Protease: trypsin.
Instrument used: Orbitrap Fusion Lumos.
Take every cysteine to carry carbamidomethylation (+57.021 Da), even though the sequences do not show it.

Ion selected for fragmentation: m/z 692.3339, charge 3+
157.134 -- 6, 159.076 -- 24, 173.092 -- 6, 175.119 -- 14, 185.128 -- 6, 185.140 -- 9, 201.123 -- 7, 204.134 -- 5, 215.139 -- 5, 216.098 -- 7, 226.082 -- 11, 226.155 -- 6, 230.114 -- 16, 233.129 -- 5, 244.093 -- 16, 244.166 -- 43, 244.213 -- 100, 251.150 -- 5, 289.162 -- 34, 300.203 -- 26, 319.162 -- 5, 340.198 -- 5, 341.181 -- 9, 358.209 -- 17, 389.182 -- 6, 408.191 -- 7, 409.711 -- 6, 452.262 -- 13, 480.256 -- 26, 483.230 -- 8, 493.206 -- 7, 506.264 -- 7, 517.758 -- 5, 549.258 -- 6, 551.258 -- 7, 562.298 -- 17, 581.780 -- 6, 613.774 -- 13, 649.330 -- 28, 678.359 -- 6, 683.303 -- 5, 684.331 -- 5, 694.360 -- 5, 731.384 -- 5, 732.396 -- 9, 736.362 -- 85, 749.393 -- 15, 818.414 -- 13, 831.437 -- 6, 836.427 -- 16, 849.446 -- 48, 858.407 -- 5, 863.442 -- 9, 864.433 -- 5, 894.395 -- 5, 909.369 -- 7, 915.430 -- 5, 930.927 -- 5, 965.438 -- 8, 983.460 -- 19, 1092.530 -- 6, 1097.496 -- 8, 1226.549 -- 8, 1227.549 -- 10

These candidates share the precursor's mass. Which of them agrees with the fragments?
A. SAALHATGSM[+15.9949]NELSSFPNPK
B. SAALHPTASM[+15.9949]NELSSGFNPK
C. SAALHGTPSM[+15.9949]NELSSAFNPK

B, that is, SAALHPTASM[+15.9949]NELSSGFNPK.

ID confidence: very high, 99%
Annotation:
m/z 157.134: internal-AL-CO
m/z 159.076: b(2)
m/z 173.092: internal-TA
m/z 185.128: internal-AL
m/z 201.123: internal-LS
m/z 216.098: internal-NE-CO
m/z 226.082: internal-NE-H2O
m/z 226.155: y(2)-H2O
m/z 230.114: b(3)
m/z 244.093: internal-NE
m/z 244.166: y(2)
m/z 251.150: internal-LH
m/z 340.198: y(3)-H2O
m/z 341.181: y(3)-NH3
m/z 358.209: y(3)
m/z 409.711: b(9)-H2O++
m/z 452.262: a(5)
m/z 480.256: b(5)
m/z 483.230: b(10)-H2O++
m/z 549.258: b(11)++
m/z 562.298: y(5)
m/z 613.774: b(12)++
m/z 649.330: y(6)
m/z 678.359: b(7)
m/z 731.384: b(8)-H2O
m/z 736.362: y(7)
m/z 749.393: b(8)
m/z 818.414: b(9)-H2O
m/z 831.437: y(8)-H2O
m/z 836.427: b(9)
m/z 849.446: y(8)
m/z 983.460: b(10)
m/z 1092.530: y(10)
m/z 1097.496: b(11)
m/z 1226.549: b(12)
m/z 1227.549: b(12) iso1